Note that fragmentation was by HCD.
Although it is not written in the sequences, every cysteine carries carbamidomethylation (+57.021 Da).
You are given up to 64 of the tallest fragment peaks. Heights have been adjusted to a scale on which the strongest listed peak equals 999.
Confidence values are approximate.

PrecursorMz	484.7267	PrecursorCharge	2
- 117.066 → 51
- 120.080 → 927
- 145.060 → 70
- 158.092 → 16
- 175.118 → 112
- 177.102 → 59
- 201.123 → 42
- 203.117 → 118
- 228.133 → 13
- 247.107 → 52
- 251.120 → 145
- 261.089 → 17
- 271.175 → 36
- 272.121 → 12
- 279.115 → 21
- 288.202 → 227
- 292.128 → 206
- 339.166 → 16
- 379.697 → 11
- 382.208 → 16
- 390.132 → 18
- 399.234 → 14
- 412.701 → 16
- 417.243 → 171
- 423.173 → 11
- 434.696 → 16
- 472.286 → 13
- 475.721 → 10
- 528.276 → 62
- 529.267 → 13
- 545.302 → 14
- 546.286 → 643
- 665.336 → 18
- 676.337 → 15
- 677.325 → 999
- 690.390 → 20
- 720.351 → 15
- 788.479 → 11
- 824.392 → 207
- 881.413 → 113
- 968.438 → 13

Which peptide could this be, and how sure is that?
SGFMEQ[+0.9840]LR
Confidence: 99%
Lower-ranked matches: none in contention

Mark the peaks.
  117.066 a2
  120.080 F immonium
  145.060 b2
  158.092 y1-NH3
  175.118 y1
  251.120 internal-FM-CO
  261.089 internal-ME
  271.175 y2-NH3
  279.115 internal-FM
  288.202 y2
  292.128 b3
  339.166 y5++
  390.132 internal-MEQ[+0.9840]
  399.234 y3-H2O
  412.701 y6++
  417.243 y3
  475.721 prec-H2O++
  528.276 y4-H2O
  546.286 y4
  677.325 y5
  824.392 y6
  881.413 y7

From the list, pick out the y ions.
y1, y2, y3, y4, y5, y6 and y7.

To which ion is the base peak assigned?
The ion y5 gives the peak at m/z 677.325; it corresponds to the last 5 residues (MEQLR), charge 1+.

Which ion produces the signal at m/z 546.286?
What appears at m/z 546.286 is y4, namely the last 4 residues (EQLR), charge 1+.